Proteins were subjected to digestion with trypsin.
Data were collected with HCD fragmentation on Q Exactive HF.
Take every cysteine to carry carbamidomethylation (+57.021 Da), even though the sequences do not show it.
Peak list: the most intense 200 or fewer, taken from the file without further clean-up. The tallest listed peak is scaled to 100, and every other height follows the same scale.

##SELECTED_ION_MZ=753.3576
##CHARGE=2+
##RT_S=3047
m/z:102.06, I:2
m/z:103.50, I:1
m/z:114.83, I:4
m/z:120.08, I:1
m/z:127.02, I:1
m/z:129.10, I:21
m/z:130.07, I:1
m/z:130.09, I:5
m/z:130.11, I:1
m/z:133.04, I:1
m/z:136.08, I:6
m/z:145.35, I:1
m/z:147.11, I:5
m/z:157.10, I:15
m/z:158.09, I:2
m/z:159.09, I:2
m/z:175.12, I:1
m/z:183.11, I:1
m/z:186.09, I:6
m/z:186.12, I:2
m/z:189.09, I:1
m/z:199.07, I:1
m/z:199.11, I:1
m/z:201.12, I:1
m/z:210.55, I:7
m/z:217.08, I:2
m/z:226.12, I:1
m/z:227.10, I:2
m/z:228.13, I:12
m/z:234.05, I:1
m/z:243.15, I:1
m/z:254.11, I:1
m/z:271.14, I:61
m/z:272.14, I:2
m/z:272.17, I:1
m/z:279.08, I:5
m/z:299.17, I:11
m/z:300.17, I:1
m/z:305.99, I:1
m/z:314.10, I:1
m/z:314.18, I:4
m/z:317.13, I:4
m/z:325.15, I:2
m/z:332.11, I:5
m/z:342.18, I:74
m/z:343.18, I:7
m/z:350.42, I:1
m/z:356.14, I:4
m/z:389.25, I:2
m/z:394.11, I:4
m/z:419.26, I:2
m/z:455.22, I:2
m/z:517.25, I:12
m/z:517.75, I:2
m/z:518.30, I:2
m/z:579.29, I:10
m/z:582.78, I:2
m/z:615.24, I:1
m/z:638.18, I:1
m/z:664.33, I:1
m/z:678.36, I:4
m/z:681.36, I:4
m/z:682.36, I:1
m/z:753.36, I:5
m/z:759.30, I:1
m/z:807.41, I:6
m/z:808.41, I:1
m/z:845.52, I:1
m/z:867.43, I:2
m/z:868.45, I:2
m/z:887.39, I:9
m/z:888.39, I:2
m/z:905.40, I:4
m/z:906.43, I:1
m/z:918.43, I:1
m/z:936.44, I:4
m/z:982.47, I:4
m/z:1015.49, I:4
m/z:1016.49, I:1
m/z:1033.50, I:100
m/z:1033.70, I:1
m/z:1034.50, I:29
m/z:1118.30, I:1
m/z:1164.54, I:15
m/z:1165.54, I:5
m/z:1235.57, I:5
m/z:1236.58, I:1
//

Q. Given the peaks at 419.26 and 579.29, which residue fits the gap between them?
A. Here the gap is 160.03, a match for cysteine (C) with carbamidomethylation with its residue mass of 160.03.

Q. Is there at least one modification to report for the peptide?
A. Yes. What should be reported: carbamylation on the N-terminus.

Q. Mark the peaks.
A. 147.11 y1 +K | 419.26 y4 +SGK | 579.29 y5 +C | 678.36 y6 +V | 807.41 y7 +E | 936.44 y8 +E | 1033.50 y9 +P | 517.25 y9^2 | 1164.54 y10 +M | 582.78 y10^2 | 1235.57 y11 +A | 157.10 b1 +[Carbamyl]-L | 271.14 b2 +N | 342.18 b3 +A | 130.09 y1-NH3 | 918.43 y8-H2O | 1015.49 y9-H2O | 254.11 b2-NH3 | 325.15 b3-NH3 | 129.10 a1 | 243.15 a2 | 314.18 a3 | 753.36 prec^2 | 158.09 int NA-CO | 186.09 int NA | 186.12 int GK | 199.11 int PE-CO | 227.10 int PE | 317.13 int NAM | 356.14 int PEE | 455.22 int PEEV | 615.24 int PEEVC | 102.06 immonium E | 133.04 immonium C(cam) | 130.11 a1 iso1 | 272.14 b2 iso1 | 343.18 b3 iso1 | 517.75 y9^2 iso1 | 808.41 y7 iso1 | 1016.49 y9-H2O iso1 | 1034.50 y9 iso1 | 1165.54 y10 iso1 | 1236.58 y11 iso1

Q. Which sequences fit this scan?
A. [Carbamyl]-LNAMPEEVCSGKK
Assignment confidence: fairly confident, 85%

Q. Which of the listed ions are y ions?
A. y1, y4, y5, y6, y7, y8, y9, y10 and y11.

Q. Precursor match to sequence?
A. Using the theoretical m/z of 753.3580, one obtains an error of -0.5 ppm.

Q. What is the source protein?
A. (R)-2-hydroxyisocaproyl-CoA dehydratase beta subunit (hadC, Q5U923), residues 219 to 231.